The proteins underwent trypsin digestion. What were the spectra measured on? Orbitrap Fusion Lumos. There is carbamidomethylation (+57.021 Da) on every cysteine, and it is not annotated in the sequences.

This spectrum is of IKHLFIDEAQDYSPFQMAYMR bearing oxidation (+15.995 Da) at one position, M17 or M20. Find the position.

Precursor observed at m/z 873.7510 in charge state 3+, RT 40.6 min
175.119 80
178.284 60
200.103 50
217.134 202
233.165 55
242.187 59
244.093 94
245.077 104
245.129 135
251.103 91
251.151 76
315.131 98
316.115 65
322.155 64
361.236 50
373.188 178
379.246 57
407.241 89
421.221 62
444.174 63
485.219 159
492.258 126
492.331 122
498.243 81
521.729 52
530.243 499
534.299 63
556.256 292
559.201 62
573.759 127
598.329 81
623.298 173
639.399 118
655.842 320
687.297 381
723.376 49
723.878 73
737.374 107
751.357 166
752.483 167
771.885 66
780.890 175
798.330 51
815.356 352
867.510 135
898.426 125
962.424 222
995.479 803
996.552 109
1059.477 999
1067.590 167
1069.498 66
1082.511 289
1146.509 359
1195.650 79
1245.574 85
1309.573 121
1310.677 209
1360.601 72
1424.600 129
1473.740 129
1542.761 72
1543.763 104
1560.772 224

y2 at 322.155, y3 at 485.219 and y4 at 556.256 can be matched with the modification on M20, but not with it on M17. Modification site M20, peptide IKHLFIDEAQDYSPFQMAYM[+15.9949]R.

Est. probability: 0.99
Fragment assignments: y1 at 175.119, int. AQ at 200.103, int. PF-CO at 217.134, b2 at 242.187, int. QD at 244.093, int. DE at 245.077, int. PF at 245.129, int. YS at 251.103, int. HL at 251.151, int. AQD at 315.131, int. DEA at 316.115, y2 at 322.155, b3-H2O at 361.236, int. PFQ at 373.188, b3 at 379.246, y3-CH4SO at 421.221, int. DEAQ at 444.174, y3 at 485.219, y4-CH4SO at 492.258, b4 at 492.331, y8-CH4SO++ at 498.243, y8-NH3++ at 521.729, y8++ at 530.243, b9++ at 534.299, y4 at 556.256, y9++ at 573.759, b10++ at 598.329, y5-CH4SO at 623.298, b5 at 639.399, b11++ at 655.842, y5 at 687.297, b12++ at 737.374, y6-CH4SO at 751.357, b6 at 752.483, b13-H2O++ at 771.885, b13++ at 780.890, y6-NH3 at 798.330, y6 at 815.356, b7 at 867.510, y7-CH4SO at 898.426, y7 at 962.424, y8-CH4SO at 995.479, b8 at 996.552, y8 at 1059.477, b9 at 1067.590, y9-CH4SO at 1082.511, y9 at 1146.509, b10 at 1195.650, y10-CH4SO at 1245.574, y10 at 1309.573, b11 at 1310.677, y11-CH4SO at 1360.601, y11 at 1424.600, b12 at 1473.740, b13-H2O at 1542.761, b13-H2O iso1 at 1543.763, b13 at 1560.772